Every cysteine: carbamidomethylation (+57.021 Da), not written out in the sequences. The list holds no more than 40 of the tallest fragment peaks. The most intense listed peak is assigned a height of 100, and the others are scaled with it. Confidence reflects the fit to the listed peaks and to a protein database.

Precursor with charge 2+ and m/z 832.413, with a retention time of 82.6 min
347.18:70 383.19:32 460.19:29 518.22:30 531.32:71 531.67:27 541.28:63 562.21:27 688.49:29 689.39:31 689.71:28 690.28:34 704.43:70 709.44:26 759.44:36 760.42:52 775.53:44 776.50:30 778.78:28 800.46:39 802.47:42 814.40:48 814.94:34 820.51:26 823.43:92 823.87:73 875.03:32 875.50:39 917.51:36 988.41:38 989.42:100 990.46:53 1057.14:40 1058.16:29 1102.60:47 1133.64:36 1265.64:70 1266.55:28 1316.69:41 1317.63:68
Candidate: M(ox)VTGDNLDTAVAIATR, probability 90%
PTMs: oxidation on M1; Chemical formula: C68H118N20O26S; Theoretical neutral mass: 1662.8247 Da; Protein match: Cation-transporting P-type ATPase N-terminal domain-containing protein (AB1Y20_012742, A0AB34IM98); Species: Prymnesium parvum; Neutral mass: 1662.811 Da; Order not shown by the fragments: M1-V2, G4-L7, T9-V11, A14-R16
Marked peaks: 823.43 -> p-H2O^2, 531.32 -> y5, 347.18 -> y3, 1317.63 -> b13, 802.47 -> y8, 1316.69 -> y13, 1133.64 -> b11, 917.51 -> y9, 460.19 -> y4, 709.44 -> y14^2

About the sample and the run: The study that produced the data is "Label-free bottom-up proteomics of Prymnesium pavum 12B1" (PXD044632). Material from Prymnesium parvum was analysed. Experimental condition: strain: 12B1; material: lyophilized cell pellet; extract: tryptic peptides (urea/SDS lysate). Proteins were subjected to digestion with trypsin. Fragmentation: CID; instrument: Orbitrap Fusion. Low-resolution MS/MS; allow 0.5 m/z on fragment masses.